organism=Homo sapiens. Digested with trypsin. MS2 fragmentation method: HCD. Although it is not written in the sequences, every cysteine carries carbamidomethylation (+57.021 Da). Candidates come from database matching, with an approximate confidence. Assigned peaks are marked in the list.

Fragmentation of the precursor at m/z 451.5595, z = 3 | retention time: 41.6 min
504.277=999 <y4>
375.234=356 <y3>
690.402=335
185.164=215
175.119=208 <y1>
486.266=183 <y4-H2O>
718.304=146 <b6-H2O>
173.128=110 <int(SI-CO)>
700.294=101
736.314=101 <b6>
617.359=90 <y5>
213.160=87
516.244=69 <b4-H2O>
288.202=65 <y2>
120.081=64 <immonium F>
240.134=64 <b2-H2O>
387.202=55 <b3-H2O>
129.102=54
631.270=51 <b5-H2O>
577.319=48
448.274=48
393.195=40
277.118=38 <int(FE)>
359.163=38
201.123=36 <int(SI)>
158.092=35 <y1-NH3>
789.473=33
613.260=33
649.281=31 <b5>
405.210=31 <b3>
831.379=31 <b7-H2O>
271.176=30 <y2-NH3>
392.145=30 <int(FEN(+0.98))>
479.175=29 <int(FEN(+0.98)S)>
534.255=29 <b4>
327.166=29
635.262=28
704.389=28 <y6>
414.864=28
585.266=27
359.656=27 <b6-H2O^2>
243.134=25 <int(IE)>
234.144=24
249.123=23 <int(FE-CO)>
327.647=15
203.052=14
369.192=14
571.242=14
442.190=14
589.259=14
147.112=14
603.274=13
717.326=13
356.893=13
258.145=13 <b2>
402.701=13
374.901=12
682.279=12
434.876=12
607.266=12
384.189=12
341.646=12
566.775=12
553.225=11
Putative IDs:
- EKFEN(+0.98)SIESLR [confident]
PTMs: deamidation on N5; Molecular formula: C58H93N15O22; Share of listed intensity explained: 68%; Bond coverage: 9 of 10; Protein: Serine beta-lactamase-like protein LACTB, mitochondrial (LACTB, P83111); Position in protein: 296-306; Taxon: Homo sapiens; Neutral mass: 1351.657 Da; Stretches of unproven order: E1-K2